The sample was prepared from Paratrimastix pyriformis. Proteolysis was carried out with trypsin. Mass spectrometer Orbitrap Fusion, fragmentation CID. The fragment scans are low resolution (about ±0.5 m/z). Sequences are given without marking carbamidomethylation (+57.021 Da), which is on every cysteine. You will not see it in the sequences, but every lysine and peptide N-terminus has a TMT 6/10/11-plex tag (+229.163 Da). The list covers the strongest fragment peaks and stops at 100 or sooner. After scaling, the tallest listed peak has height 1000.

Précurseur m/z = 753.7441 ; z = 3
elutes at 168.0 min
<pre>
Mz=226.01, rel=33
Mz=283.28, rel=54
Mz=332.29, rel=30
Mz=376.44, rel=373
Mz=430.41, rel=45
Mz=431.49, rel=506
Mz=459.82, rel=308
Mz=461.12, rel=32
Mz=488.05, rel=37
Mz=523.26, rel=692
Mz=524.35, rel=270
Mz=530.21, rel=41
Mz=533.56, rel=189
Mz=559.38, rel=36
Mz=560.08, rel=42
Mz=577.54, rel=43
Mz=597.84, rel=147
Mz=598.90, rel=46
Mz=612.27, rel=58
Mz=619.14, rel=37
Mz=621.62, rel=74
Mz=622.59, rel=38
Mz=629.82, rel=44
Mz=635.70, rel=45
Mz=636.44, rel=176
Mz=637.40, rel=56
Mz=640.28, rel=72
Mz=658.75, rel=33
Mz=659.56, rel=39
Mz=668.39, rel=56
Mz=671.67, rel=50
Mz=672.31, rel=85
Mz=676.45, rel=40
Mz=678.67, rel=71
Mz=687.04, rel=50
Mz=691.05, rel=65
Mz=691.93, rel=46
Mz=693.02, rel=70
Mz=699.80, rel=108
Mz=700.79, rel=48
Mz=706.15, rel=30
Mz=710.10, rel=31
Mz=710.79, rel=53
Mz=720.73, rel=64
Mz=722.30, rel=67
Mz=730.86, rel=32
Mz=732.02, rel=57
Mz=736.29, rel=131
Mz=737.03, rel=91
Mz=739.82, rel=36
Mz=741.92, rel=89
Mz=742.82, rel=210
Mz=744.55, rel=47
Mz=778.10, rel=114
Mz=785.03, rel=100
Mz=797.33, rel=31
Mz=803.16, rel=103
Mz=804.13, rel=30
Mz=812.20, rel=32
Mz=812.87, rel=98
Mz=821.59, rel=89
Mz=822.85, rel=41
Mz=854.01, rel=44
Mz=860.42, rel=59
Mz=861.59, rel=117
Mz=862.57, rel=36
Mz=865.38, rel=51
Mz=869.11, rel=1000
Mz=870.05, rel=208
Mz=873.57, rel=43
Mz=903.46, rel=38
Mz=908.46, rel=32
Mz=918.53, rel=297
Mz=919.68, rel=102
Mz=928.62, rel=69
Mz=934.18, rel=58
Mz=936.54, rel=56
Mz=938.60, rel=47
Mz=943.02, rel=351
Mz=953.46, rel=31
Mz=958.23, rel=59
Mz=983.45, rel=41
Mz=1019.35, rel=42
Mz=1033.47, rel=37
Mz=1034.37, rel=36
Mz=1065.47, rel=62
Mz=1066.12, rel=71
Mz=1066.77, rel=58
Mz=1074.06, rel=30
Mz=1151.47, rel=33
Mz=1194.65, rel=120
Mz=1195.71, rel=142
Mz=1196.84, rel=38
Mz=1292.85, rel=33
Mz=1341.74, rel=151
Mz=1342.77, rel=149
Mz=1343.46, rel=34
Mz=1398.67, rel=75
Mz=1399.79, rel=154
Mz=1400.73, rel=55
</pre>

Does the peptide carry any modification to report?
Negative.

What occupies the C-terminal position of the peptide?
K, lysine.

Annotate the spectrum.
y(1) +K = 376.44 | y(2) +F = 523.26 | y(3) +L = 636.44 | y(5) +PQ = 861.59 | y(5)++ = 431.49 | y(6) +G = 918.53 | y(6)++ = 459.82 | b(5) = 821.59 | b(6) +D = 936.54 | b(9) +EEF = 1341.74 | b(10) +G = 1398.67 | b(10)++ = 699.80 | b(12)++ +PQ = 812.87 | b(13)++ +L = 869.11 | y(7)++ or b(7)++ = 533.56 | y(8)++ or b(8)++ = 597.84 | b(8) or y(8) = 1194.65 | y(2) 13C = 524.35 | y(3) 13C = 637.40 | y(5) 13C = 862.57 | y(6) 13C = 919.68 | b(9) 13C = 1342.77

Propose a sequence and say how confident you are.
MLFSIDEEFGPQLFK
Chance of being right: 99%

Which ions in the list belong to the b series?
b5, b6, b9, b10, b12 and b13.

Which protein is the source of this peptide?
Proteasome subunit alpha type-6-B (PAPYR_4888, A0ABQ8UIP3), residues 1810 to 1824.

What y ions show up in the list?
y1, y2, y3, y5 and y6.